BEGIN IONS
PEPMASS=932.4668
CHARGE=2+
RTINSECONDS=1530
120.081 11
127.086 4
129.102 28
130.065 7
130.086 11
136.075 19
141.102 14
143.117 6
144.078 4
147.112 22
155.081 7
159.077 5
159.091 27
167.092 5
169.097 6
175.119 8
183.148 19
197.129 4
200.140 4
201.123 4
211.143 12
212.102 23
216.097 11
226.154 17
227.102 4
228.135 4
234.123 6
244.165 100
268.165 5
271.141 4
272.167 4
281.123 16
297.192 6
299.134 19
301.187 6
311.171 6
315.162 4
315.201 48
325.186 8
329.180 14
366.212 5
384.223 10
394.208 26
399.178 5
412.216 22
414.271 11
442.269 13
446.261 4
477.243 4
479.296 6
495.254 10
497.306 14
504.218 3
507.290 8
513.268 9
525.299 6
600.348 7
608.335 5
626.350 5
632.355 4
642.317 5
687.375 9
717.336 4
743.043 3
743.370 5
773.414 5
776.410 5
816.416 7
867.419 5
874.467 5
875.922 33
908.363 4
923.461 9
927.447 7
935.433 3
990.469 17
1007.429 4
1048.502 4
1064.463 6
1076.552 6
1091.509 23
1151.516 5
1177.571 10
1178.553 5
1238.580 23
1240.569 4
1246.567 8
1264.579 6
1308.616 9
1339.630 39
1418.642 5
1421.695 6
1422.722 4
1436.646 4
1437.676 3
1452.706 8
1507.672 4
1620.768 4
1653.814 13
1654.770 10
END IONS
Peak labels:
147.112 y1
244.165 y2
315.201 y3
414.271 y4
600.348 y5
687.375 y6
816.416 y7
990.469 y8
1091.509 y9
1238.580 y10
1339.630 y11
1452.706 y12
875.922 y16²⁺
211.143 b2
268.165 b3
325.186 b4
412.216 b5
525.299 b6
626.350 b7
773.414 b8
874.467 b9
1048.502 b10
1264.579 b12
1620.768 b15
129.102 y1-H2O
130.086 y1-NH3
226.154 y2-H2O
297.192 y3-H2O
867.419 y16-NH3²⁺
394.208 b5-H2O
507.290 b6-H2O
608.335 b7-H2O
1246.567 b12-H2O
183.148 a2
384.223 a5
497.306 a6
923.461 prec-H2O²⁺
127.086 PG-CO internal
141.102 AP-CO internal
155.081 PG internal
169.097 AP internal
201.123 SI internal
212.102 PGG internal
299.134 PGGS internal
513.268 PGGSIT internal
120.081 Imm-F
159.091 Imm-W
Possible peptides:
- LPGGSITFTC[Propionamide]ESWVAPK	toss-up
- LPGGSLTFTC[Propionamide]ESWVAPK	toss-up
Mass alone cannot separate the I and L versions.
Observed mass: 1862.919 Da

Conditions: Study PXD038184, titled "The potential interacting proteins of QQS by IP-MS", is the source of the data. The sample was taken from Arabidopsis thaliana. The study looks for proteins that interact with QQS during Arabidopsis pollen development. Anther proteins from wild type and from plants overexpressing tagged QQS (35S:QQS-Flag or 35S:QQS-GFP) at flower stages 12-15 were immunoprecipitated with anti-Flag or GFP-Trap beads and analysed by mass spectrometry. The sample: material: anthers; time: flower stage 12-15; extract: immunoprecipitate. Proteolytic enzyme: trypsin. Measured on LTQ (HCD).